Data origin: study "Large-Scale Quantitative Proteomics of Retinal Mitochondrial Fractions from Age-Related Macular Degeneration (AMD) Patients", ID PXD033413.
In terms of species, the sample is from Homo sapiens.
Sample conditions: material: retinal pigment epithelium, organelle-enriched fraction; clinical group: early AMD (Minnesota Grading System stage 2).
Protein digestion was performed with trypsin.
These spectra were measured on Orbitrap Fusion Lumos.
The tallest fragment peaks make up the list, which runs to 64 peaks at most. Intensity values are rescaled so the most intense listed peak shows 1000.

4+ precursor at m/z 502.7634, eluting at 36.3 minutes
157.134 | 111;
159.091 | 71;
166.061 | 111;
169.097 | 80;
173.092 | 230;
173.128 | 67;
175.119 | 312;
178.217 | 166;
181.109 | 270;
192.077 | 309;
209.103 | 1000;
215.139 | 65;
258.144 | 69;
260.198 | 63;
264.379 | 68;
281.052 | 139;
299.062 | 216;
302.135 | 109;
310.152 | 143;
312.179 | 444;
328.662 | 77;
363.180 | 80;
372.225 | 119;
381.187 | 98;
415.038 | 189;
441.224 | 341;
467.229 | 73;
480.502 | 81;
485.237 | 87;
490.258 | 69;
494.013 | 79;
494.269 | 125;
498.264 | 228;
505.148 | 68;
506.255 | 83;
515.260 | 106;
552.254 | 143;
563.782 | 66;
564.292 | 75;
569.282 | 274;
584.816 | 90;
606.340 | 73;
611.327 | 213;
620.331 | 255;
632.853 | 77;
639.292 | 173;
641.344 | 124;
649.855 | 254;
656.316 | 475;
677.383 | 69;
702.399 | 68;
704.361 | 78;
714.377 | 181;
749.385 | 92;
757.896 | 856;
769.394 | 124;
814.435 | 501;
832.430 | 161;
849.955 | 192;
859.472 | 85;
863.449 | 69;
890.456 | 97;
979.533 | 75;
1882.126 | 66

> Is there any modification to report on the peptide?
No modification to report.

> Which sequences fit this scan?
- AHTALSEYRPILSQEHR (99%)

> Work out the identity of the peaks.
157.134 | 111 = ?;
159.091 | 71 = ?;
166.061 | 111 = ?;
169.097 | 80 = ?;
173.092 | 230 = int(TA);
173.128 | 67 = ?;
175.119 | 312 = y1;
178.217 | 166 = ?;
181.109 | 270 = a2;
192.077 | 309 = ?;
209.103 | 1000 = b2;
215.139 | 65 = ?;
258.144 | 69 = ?;
260.198 | 63 = ?;
264.379 | 68 = ?;
281.052 | 139 = ?;
299.062 | 216 = ?;
302.135 | 109 = ?;
310.152 | 143 = b3;
312.179 | 444 = y2;
328.662 | 77 = y5++;
363.180 | 80 = b4-H2O;
372.225 | 119 = ?;
381.187 | 98 = b4;
415.038 | 189 = ?;
441.224 | 341 = y3;
467.229 | 73 = ?;
480.502 | 81 = ?;
485.237 | 87 = ?;
490.258 | 69 = ?;
494.013 | 79 = ?;
494.269 | 125 = b5;
498.264 | 228 = precursor-H2O++++;
505.148 | 68 = ?;
506.255 | 83 = b9-H2O++;
515.260 | 106 = b9++;
552.254 | 143 = y4-NH3;
563.782 | 66 = b10++;
564.292 | 75 = ?;
569.282 | 274 = y4;
584.816 | 90 = ?;
606.340 | 73 = ?;
611.327 | 213 = b11-H2O++;
620.331 | 255 = b11++;
632.853 | 77 = ?;
639.292 | 173 = y5-NH3;
641.344 | 124 = y10-NH3++;
649.855 | 254 = y10++;
656.316 | 475 = y5;
677.383 | 69 = ?;
702.399 | 68 = ?;
704.361 | 78 = ?;
714.377 | 181 = y11++;
749.385 | 92 = y12-NH3++;
757.896 | 856 = y12++;
769.394 | 124 = y6;
814.435 | 501 = y13++;
832.430 | 161 = ?;
849.955 | 192 = y14++;
859.472 | 85 = ?;
863.449 | 69 = ?;
890.456 | 97 = ?;
979.533 | 75 = y8;
1882.126 | 66 = ?

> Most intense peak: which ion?
That peak, m/z 209.103, is b2: the first 2 residues (AH), charge 1+.

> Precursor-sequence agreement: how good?
The m/z should be 502.7644 in theory, so the error is -2.1 ppm.